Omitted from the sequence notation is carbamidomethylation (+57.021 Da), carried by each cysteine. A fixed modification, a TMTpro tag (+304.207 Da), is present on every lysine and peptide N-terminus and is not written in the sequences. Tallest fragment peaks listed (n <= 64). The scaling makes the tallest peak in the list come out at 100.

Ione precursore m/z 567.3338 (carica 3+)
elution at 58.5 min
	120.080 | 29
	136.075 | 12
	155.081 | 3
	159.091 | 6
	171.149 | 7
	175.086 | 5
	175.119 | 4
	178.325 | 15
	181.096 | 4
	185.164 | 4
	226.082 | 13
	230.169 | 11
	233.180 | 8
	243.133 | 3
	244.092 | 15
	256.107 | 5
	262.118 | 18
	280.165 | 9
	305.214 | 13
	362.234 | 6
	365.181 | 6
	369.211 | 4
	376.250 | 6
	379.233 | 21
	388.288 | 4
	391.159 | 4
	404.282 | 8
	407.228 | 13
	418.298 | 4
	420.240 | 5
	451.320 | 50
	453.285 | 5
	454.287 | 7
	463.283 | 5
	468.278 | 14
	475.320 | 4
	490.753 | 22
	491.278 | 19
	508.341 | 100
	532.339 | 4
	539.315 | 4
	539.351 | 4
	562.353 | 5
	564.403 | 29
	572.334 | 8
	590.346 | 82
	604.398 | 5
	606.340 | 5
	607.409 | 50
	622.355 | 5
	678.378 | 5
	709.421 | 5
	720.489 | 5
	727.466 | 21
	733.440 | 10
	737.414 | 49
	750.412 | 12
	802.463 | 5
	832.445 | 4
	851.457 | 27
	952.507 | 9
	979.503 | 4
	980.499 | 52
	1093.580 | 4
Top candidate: GEVFNELVGK
How sure: almost certain
Close rivals: none
PTMs: only the fixed ones
Monoisotopic mass: 1698.9802 Da
Share of listed intensity explained: 63%
Bonds covered: 9 of 9
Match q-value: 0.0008
Protein's organism: Homo sapiens
Precursor neutral mass: 1698.980 Da
Annotation:
508.341 y2
590.346 b3
980.499 b6
607.409 y3
451.320 y1
737.414 b4
120.080 F immonium
851.457 b5
491.278 b2
262.118 int(FN)
244.092 int(NE)
226.082 int(NE-H2O)
305.214 whole tag
952.507 a6
572.334 b3-H2O
362.234 b1
562.353 a3
709.421 a4
463.283 a2
720.489 y4
1093.580 b7
391.159 int(FNE)
243.133 int(EL)

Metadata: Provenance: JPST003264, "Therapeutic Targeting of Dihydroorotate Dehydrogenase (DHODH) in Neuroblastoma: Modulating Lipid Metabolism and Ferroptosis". The sample was prepared from Homo sapiens. Digestion: trypsin. The peptide ions were fragmented by HCD; the mass spectrometer was Orbitrap Fusion Lumos.